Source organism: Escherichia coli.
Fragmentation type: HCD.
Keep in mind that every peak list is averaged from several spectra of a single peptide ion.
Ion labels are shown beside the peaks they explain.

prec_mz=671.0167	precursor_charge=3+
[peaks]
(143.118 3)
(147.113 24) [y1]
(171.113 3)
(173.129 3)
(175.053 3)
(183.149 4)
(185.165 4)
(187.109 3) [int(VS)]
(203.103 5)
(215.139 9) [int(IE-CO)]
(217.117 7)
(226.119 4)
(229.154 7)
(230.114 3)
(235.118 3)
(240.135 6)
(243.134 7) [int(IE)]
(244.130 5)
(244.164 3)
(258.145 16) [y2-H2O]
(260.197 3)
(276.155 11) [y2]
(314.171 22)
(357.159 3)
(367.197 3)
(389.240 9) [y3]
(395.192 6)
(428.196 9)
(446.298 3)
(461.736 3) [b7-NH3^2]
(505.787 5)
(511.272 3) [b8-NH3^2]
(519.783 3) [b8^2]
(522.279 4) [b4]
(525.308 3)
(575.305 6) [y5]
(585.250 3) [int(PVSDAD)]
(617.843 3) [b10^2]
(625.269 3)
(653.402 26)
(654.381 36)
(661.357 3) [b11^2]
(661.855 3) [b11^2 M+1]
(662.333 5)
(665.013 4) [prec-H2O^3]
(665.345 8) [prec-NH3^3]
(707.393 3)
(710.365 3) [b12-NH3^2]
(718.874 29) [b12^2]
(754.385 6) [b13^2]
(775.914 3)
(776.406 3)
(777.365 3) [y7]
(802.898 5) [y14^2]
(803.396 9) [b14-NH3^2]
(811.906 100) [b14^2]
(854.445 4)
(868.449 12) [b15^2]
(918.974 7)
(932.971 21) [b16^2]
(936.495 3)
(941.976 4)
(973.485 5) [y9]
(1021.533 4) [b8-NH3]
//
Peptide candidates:
1) HIRDRFNVPVSDADIEK - 0.99
Mods: none
Chemical formula: C87H139N27O28
Monoisotopic mass: 2010.0283 Da
Explained intensity: 60%
Backbone bonds with an ion: 10 of 16
Protein: Pyruvate dehydrogenase E1 component (aceE, P0AFG8)
Location: 420-436
Organism: Escherichia coli
Order taken from the database: H1-R3, R5-V8, P9-V10